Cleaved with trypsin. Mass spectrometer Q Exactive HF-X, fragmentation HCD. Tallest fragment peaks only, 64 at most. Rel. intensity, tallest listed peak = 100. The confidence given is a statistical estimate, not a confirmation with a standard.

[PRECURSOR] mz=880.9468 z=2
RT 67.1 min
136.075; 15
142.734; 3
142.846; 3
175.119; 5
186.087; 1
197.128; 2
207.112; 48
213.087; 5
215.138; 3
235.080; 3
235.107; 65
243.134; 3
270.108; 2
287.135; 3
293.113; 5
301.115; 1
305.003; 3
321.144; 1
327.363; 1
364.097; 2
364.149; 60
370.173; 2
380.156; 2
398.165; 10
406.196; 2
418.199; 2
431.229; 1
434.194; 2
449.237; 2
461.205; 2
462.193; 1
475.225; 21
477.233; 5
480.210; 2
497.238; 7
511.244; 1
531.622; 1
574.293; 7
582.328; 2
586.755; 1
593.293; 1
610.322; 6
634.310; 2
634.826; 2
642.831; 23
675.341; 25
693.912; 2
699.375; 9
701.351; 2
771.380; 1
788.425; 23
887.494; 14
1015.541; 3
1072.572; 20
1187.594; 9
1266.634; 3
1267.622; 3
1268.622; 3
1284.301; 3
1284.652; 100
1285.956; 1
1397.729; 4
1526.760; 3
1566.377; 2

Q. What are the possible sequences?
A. AYELPDGQVITVGNER
Probability: 99%

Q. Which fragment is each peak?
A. 175.119 [y(1)], 418.199 [y(3)], 475.225 [y(4)], 675.341 [y(6)], 788.425 [y(7)], 887.494 [y(8)], 1072.572 [y(10)], 1284.652 [y(12)], 642.831 [y(12)²⁺], 1397.729 [y(13)], 699.375 [y(13)²⁺], 235.107 [b(2)], 364.149 [b(3)], 477.233 [b(4)], 1187.594 [b(11)], 287.135 [y(2)-NH3], 1266.634 [y(12)-H2O], 1267.622 [y(12)-NH3], 634.310 [y(12)-NH3²⁺], 207.112 [a(2)], 449.237 [a(4)], 186.087 [GQ internal], 197.128 [IT-H2O internal], 213.087 [PD internal], 215.138 [IT internal], 243.134 [EL internal], 270.108 [PDG internal], 293.113 [YE internal], 301.115 [DGQ internal], 398.165 [PDGQ internal], 406.196 [YEL internal], 497.238 [PDGQV internal], 610.322 [PDGQVI internal], 136.075 [imm(Y)], 1268.622 [y(12)-NH3+i]

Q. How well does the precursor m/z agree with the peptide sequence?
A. Error in ppm: +2.8 (calculated m/z 880.9443).